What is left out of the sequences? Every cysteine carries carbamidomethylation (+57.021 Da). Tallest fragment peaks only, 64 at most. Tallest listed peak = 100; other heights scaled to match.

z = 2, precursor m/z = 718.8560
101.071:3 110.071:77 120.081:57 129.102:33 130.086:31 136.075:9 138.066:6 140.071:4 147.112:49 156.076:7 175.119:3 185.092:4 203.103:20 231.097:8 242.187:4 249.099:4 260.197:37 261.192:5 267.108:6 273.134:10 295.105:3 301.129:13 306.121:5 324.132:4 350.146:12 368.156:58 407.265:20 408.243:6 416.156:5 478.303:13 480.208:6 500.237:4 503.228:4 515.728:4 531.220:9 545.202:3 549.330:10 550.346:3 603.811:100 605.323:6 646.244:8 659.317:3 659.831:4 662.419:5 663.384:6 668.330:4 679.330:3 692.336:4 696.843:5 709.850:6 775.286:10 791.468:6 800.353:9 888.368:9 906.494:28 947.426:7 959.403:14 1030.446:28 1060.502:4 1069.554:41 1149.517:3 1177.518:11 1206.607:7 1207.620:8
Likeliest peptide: TEHYDELAAFLK
Estimated confidence: 99%
Close rivals: nothing close
PTMs: none; Chemical formula: C66H97N15O21; Cleavages seen: 11 of 11; Peptide ends: one end was not made by the enzyme
Interpreted peaks:
  110.071 immonium H
  120.081 immonium F
  129.102 y1-18
  130.086 y1-17
  136.075 immonium Y
  147.112 y1
  203.103 a2
  231.097 b2
  242.187 y2-18
  249.099 internal-EH-18
  260.197 y2
  267.108 internal-EH
  273.134 internal-HY-28
  301.129 internal-HY
  350.146 b3-18
  368.156 b3
  407.265 y3
  416.156 internal-HYD
  478.303 y4
  480.208 b8^2+
  515.728 b9^2+
  531.220 b4
  549.330 y5
  603.811 y10^2+
  646.244 b5
  659.317 y11-18^2+
  662.419 y6
  668.330 y11^2+
  709.850 prec-18^2+
  775.286 b6
  791.468 y7
  888.368 b7
  906.494 y8
  959.403 b8
  1030.446 b9
  1069.554 y9
  1149.517 a10
  1177.518 b10
  1206.607 y10
  1207.620 y10 isotope

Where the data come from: The sample was obtained from Musa AAB Group. Conditions of this sample: material: fruit pulp; extract: phenol extraction, ammonium acetate precipitation, tryptic digest. The peptides result from digestion with trypsin. Run on Q Exactive.